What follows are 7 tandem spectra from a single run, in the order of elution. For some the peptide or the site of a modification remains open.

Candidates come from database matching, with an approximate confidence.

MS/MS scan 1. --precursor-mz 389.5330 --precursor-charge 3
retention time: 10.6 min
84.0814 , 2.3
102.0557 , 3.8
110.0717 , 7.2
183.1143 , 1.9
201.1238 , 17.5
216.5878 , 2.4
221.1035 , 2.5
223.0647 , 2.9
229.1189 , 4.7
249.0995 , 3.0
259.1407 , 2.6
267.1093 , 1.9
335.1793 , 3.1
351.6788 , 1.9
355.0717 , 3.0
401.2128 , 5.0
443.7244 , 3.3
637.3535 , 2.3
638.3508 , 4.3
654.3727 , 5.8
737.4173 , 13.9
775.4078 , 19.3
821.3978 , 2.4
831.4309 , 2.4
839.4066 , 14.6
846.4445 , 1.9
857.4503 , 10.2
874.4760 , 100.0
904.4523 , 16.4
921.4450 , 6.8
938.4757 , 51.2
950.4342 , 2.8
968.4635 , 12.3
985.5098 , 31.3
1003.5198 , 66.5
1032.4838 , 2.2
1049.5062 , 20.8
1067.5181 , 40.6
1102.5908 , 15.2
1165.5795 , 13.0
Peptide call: VEHM(+15.99)HSRRV (near certain)
Residues the ladder does not order: M4-R8
Peak annotations:
84.0814 , 2.3 "none"
102.0557 , 3.8 "imm E"
110.0717 , 7.2 "imm H"
183.1143 , 1.9 "none"
201.1238 , 17.5 "a2"
216.5878 , 2.4 "none"
221.1035 , 2.5 "none"
223.0647 , 2.9 "none"
229.1189 , 4.7 "b2"
249.0995 , 3.0 "none"
259.1407 , 2.6 "none"
267.1093 , 1.9 "none"
335.1793 , 3.1 "none"
351.6788 , 1.9 "none"
355.0717 , 3.0 "none"
401.2128 , 5.0 "y6++"
443.7244 , 3.3 "none"
637.3535 , 2.3 "y5-NH3"
638.3508 , 4.3 "none"
654.3727 , 5.8 "none"
737.4173 , 13.9 "y6-CH4SO"
775.4078 , 19.3 "none"
821.3978 , 2.4 "none"
831.4309 , 2.4 "none"
839.4066 , 14.6 "none"
846.4445 , 1.9 "none"
857.4503 , 10.2 "none"
874.4760 , 100.0 "y7-CH4SO"
904.4523 , 16.4 "none"
921.4450 , 6.8 "y7-NH3"
938.4757 , 51.2 "y7"
950.4342 , 2.8 "none"
968.4635 , 12.3 "none"
985.5098 , 31.3 "b8-CH4SO"
1003.5198 , 66.5 "y8-CH4SO"
1032.4838 , 2.2 "b8-NH3"
1049.5062 , 20.8 "b8"
1067.5181 , 40.6 "y8"
1102.5908 , 15.2 "none"
1165.5795 , 13.0 "none"

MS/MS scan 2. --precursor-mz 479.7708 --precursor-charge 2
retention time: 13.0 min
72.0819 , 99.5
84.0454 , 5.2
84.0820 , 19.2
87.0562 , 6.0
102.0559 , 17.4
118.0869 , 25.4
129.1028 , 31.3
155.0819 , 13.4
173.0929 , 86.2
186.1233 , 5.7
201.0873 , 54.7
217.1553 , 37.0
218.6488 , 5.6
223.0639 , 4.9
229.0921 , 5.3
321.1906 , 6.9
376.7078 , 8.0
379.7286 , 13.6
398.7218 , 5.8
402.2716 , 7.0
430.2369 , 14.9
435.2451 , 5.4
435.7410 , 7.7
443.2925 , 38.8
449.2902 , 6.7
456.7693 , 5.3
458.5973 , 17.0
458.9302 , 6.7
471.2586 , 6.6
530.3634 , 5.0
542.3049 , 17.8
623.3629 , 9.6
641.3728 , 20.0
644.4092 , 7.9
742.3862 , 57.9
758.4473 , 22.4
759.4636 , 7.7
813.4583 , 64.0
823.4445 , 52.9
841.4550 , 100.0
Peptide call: AENNKGKVV (near certain)
Residues the ladder does not order: A1-E2, G6-K7
Peak annotations:
72.0819 , 99.5 "imm V"
84.0454 , 5.2 "imm E-H2O"
84.0820 , 19.2 "imm K-NH3"
87.0562 , 6.0 "imm N"
102.0559 , 17.4 "imm E"
118.0869 , 25.4 "y1"
129.1028 , 31.3 "none"
155.0819 , 13.4 "none"
173.0929 , 86.2 "a2"
186.1233 , 5.7 "internal KG"
201.0873 , 54.7 "b2"
217.1553 , 37.0 "y2"
218.6488 , 5.6 "none"
223.0639 , 4.9 "none"
229.0921 , 5.3 "internal NN"
321.1906 , 6.9 "none"
376.7078 , 8.0 "none"
379.7286 , 13.6 "y7++"
398.7218 , 5.8 "none"
402.2716 , 7.0 "y4"
430.2369 , 14.9 "none"
435.2451 , 5.4 "y8-H2O++"
435.7410 , 7.7 "y8-NH3++"
443.2925 , 38.8 "none"
449.2902 , 6.7 "none"
456.7693 , 5.3 "none"
458.5973 , 17.0 "none"
458.9302 , 6.7 "none"
471.2586 , 6.6 "precursor-NH3++"
530.3634 , 5.0 "y5"
542.3049 , 17.8 "none"
623.3629 , 9.6 "none"
641.3728 , 20.0 "none"
644.4092 , 7.9 "y6"
742.3862 , 57.9 "b7"
758.4473 , 22.4 "y7"
759.4636 , 7.7 "none"
813.4583 , 64.0 "a8"
823.4445 , 52.9 "b8-H2O"
841.4550 , 100.0 "b8"

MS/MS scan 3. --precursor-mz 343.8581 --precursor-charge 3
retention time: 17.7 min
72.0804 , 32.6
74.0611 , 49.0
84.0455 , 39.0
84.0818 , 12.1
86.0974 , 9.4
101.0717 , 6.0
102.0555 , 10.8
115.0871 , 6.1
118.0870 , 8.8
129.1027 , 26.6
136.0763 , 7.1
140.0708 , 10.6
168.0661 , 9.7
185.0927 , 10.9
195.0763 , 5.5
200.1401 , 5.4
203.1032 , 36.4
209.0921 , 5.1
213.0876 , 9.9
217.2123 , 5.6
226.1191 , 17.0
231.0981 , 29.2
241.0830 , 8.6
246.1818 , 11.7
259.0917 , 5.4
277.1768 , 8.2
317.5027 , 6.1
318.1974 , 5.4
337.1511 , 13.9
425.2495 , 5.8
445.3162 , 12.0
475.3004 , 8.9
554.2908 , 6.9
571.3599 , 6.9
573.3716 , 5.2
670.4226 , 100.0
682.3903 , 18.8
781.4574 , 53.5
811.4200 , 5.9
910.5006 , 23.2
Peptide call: TEEPQAKKV (near certain)
Residues the ladder does not order: T1-E2, A6-K7
Peak annotations:
72.0804 , 32.6 "imm V"
74.0611 , 49.0 "a1"
84.0455 , 39.0 "imm E-H2O"
84.0818 , 12.1 "imm K-NH3"
86.0974 , 9.4 "none"
101.0717 , 6.0 "imm Q"
102.0555 , 10.8 "imm E"
115.0871 , 6.1 "none"
118.0870 , 8.8 "y1"
129.1027 , 26.6 "none"
136.0763 , 7.1 "none"
140.0708 , 10.6 "none"
168.0661 , 9.7 "none"
185.0927 , 10.9 "none"
195.0763 , 5.5 "none"
200.1401 , 5.4 "internal AK"
203.1032 , 36.4 "a2"
209.0921 , 5.1 "none"
213.0876 , 9.9 "b2-H2O"
217.2123 , 5.6 "none"
226.1191 , 17.0 "internal PQ"
231.0981 , 29.2 "b2"
241.0830 , 8.6 "internal EE-H2O"
246.1818 , 11.7 "y2"
259.0917 , 5.4 "internal EE"
277.1768 , 8.2 "none"
317.5027 , 6.1 "none"
318.1974 , 5.4 "none"
337.1511 , 13.9 "none"
425.2495 , 5.8 "internal PQAK"
445.3162 , 12.0 "y4"
475.3004 , 8.9 "none"
554.2908 , 6.9 "none"
571.3599 , 6.9 "none"
573.3716 , 5.2 "y5"
670.4226 , 100.0 "y6"
682.3903 , 18.8 "none"
781.4574 , 53.5 "y7-H2O"
811.4200 , 5.9 "none"
910.5006 , 23.2 "y8-H2O"

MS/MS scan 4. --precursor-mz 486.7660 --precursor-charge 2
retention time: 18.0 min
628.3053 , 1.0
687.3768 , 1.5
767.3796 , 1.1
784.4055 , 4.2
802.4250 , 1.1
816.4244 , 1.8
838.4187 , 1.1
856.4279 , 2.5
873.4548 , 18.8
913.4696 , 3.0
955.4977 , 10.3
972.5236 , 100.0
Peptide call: VDARGERAV (toss-up) / REAEAARAV (long shot) / VGEREGRVA (long shot)
More than one sequence is compatible with the scan.
Peak annotations, assuming the first:
628.3053 , 1.0 "b6"
687.3768 , 1.5 "y6"
767.3796 , 1.1 "b7-NH3"
784.4055 , 4.2 "b7"
802.4250 , 1.1 "none"
816.4244 , 1.8 "none"
838.4187 , 1.1 "b8-NH3"
856.4279 , 2.5 "y8-NH3"
873.4548 , 18.8 "y8"
913.4696 , 3.0 "none"
955.4977 , 10.3 "none"
972.5236 , 100.0 "precursor"

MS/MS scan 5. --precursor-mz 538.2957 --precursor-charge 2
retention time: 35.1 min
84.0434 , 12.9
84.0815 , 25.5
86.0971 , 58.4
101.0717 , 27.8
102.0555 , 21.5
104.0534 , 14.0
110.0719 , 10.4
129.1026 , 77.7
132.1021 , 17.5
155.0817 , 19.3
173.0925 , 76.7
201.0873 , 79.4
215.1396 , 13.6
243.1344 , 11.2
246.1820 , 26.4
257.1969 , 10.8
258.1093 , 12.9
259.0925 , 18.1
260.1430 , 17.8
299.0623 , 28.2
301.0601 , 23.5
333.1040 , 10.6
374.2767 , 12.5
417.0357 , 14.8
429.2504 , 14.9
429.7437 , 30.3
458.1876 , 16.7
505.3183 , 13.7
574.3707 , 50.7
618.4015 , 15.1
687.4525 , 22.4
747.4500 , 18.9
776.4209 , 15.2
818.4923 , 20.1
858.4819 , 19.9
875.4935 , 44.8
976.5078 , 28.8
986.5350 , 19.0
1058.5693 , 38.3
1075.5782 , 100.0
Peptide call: AEQEIMKKV (near certain)
Residues the ladder does not order: A1-E2, K8-V9
Peak annotations:
84.0434 , 12.9 "imm E-H2O"
84.0815 , 25.5 "imm K-NH3"
86.0971 , 58.4 "imm L/I"
101.0717 , 27.8 "imm Q"
102.0555 , 21.5 "imm E"
104.0534 , 14.0 "imm M"
110.0719 , 10.4 "none"
129.1026 , 77.7 "none"
132.1021 , 17.5 "none"
155.0817 , 19.3 "none"
173.0925 , 76.7 "a2"
201.0873 , 79.4 "b2"
215.1396 , 13.6 "internal EI-CO"
243.1344 , 11.2 "internal EI"
246.1820 , 26.4 "y2"
257.1969 , 10.8 "internal KK"
258.1093 , 12.9 "internal EQ"
259.0925 , 18.1 "none"
260.1430 , 17.8 "internal MK"
299.0623 , 28.2 "none"
301.0601 , 23.5 "none"
333.1040 , 10.6 "none"
374.2767 , 12.5 "y3"
417.0357 , 14.8 "none"
429.2504 , 14.9 "y7-H2O++"
429.7437 , 30.3 "y7-NH3++"
458.1876 , 16.7 "b4"
505.3183 , 13.7 "y4"
574.3707 , 50.7 "none"
618.4015 , 15.1 "y5"
687.4525 , 22.4 "none"
747.4500 , 18.9 "y6"
776.4209 , 15.2 "none"
818.4923 , 20.1 "none"
858.4819 , 19.9 "y7-NH3"
875.4935 , 44.8 "y7"
976.5078 , 28.8 "none"
986.5350 , 19.0 "y8-H2O"
1058.5693 , 38.3 "none"
1075.5782 , 100.0 "precursor"

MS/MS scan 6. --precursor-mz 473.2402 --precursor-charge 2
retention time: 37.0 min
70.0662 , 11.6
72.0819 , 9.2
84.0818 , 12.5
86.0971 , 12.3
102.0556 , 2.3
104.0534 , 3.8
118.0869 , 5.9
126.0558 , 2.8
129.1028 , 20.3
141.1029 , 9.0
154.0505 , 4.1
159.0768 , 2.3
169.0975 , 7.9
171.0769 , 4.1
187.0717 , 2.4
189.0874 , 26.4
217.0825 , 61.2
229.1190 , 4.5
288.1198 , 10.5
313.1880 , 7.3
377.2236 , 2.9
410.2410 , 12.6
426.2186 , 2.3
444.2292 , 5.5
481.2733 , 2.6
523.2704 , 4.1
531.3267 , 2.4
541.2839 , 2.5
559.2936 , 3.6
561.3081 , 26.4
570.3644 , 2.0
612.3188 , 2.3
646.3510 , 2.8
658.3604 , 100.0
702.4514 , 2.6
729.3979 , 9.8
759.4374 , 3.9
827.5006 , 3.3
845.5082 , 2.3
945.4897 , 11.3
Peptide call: SEAPPSKMV (near certain)
Residues the ladder does not order: S1-E2, P5-S6, K7-M8
Peak annotations:
70.0662 , 11.6 "imm P"
72.0819 , 9.2 "imm V"
84.0818 , 12.5 "imm K-NH3"
86.0971 , 12.3 "none"
102.0556 , 2.3 "imm E"
104.0534 , 3.8 "imm M"
118.0869 , 5.9 "y1"
126.0558 , 2.8 "none"
129.1028 , 20.3 "none"
141.1029 , 9.0 "internal AP-CO"
154.0505 , 4.1 "none"
159.0768 , 2.3 "none"
169.0975 , 7.9 "internal AP"
171.0769 , 4.1 "none"
187.0717 , 2.4 "none"
189.0874 , 26.4 "a2"
217.0825 , 61.2 "b2"
229.1190 , 4.5 "none"
288.1198 , 10.5 "b3"
313.1880 , 7.3 "internal PSK"
377.2236 , 2.9 "y3"
410.2410 , 12.6 "internal PPSK"
426.2186 , 2.3 "none"
444.2292 , 5.5 "internal PSKM"
481.2733 , 2.6 "none"
523.2704 , 4.1 "none"
531.3267 , 2.4 "none"
541.2839 , 2.5 "internal PPSKM"
559.2936 , 3.6 "none"
561.3081 , 26.4 "y5"
570.3644 , 2.0 "none"
612.3188 , 2.3 "none"
646.3510 , 2.8 "none"
658.3604 , 100.0 "y6"
702.4514 , 2.6 "none"
729.3979 , 9.8 "y7"
759.4374 , 3.9 "none"
827.5006 , 3.3 "none"
845.5082 , 2.3 "none"
945.4897 , 11.3 "none"

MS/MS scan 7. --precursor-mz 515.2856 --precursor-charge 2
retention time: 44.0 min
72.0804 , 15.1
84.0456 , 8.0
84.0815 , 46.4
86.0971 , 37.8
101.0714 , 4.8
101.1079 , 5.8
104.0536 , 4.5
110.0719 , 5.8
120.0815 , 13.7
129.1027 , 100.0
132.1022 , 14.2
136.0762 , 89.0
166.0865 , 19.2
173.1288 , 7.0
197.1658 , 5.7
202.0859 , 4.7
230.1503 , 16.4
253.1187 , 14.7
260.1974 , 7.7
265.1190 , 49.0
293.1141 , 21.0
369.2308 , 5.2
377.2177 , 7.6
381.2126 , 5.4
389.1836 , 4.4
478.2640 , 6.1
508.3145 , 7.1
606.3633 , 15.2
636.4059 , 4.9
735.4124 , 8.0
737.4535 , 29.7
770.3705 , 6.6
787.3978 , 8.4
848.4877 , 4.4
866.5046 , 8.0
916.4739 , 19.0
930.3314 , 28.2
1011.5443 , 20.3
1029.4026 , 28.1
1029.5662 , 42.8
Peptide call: YETKFTKI (near certain)
Residues the ladder does not order: F5-T6
Peak annotations:
72.0804 , 15.1 "none"
84.0456 , 8.0 "imm E-H2O"
84.0815 , 46.4 "imm K-NH3"
86.0971 , 37.8 "imm L/I"
101.0714 , 4.8 "none"
101.1079 , 5.8 "imm K"
104.0536 , 4.5 "none"
110.0719 , 5.8 "none"
120.0815 , 13.7 "imm F"
129.1027 , 100.0 "none"
132.1022 , 14.2 "y1"
136.0762 , 89.0 "imm Y"
166.0865 , 19.2 "none"
173.1288 , 7.0 "none"
197.1658 , 5.7 "none"
202.0859 , 4.7 "none"
230.1503 , 16.4 "internal TK"
253.1187 , 14.7 "b4-NH3++"
260.1974 , 7.7 "y2"
265.1190 , 49.0 "a2"
293.1141 , 21.0 "b2"
369.2308 , 5.2 "y6++"
377.2177 , 7.6 "internal TKF"
381.2126 , 5.4 "none"
389.1836 , 4.4 "none"
478.2640 , 6.1 "internal TKFT"
508.3145 , 7.1 "y4"
606.3633 , 15.2 "none"
636.4059 , 4.9 "y5"
735.4124 , 8.0 "none"
737.4535 , 29.7 "y6"
770.3705 , 6.6 "b6"
787.3978 , 8.4 "none"
848.4877 , 4.4 "y7-H2O"
866.5046 , 8.0 "y7"
916.4739 , 19.0 "none"
930.3314 , 28.2 "none"
1011.5443 , 20.3 "none"
1029.4026 , 28.1 "none"
1029.5662 , 42.8 "precursor"

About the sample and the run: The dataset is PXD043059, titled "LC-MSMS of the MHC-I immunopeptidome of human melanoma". organism=Homo sapiens. Recorded for this sample: extract: MHC class I immunoprecipitated peptides. The peptides were not produced by a protease digestion step. The mass spectrometer used for acquisition was orbitrap.